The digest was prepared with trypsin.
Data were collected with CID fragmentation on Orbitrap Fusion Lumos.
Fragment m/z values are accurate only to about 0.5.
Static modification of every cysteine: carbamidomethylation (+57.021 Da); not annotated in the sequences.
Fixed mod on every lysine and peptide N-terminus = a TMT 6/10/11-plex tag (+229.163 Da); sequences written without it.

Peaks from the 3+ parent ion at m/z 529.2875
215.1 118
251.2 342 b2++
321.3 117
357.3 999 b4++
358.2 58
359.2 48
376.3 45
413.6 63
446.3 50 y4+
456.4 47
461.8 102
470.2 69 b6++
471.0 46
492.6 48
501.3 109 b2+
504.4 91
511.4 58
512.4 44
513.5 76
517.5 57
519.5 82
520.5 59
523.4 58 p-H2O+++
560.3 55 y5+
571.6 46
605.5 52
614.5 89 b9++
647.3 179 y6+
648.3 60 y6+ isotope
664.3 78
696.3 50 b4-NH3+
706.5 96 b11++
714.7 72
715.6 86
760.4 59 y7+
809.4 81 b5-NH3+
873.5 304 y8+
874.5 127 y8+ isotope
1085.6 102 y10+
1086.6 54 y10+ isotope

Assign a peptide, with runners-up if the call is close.
RDPDLLSNSPSR
How sure: 0.99

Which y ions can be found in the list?
y4, y5, y6, y7, y8 and y10.